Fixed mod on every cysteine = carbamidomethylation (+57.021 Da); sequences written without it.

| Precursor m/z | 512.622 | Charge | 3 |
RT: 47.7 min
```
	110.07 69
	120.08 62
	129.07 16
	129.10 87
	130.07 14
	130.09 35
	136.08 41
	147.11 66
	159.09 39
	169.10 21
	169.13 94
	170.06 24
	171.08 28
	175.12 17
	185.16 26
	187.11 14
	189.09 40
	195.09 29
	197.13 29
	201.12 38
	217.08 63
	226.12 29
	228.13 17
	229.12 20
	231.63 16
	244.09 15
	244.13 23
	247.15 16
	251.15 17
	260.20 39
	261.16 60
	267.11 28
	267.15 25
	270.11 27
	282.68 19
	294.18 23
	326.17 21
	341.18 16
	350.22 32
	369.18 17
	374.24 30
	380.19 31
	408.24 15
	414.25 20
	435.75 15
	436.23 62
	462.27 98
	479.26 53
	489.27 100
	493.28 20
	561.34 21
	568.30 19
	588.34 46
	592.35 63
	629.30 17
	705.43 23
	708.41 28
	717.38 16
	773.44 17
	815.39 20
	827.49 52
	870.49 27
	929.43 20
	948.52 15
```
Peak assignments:
y1 +K	147.11
y2 +N	261.16
y3 +L	374.24
y4 +D	489.27
y5 +V	588.34
y6 +E	717.38
b3 +VLH	350.22
b4 +E	479.26
b5 +L	592.35
b6 +L	705.43
b8 +NE	948.52
y1-H2O	129.10
y1-NH3	130.09
y2-NH3	244.13
a2	185.16
int. LHE	380.19
int. LHEL	493.28
H immonium	110.07
Leading candidate: VLHELLNEVDLNK [very strong]
Chemical formula: C68H114N18O22
Neutral mass: 1534.844 Da
Order not shown by the fragments: V1-H3

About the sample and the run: Enzyme used for proteolysis: trypsin. Dissociation method: HCD.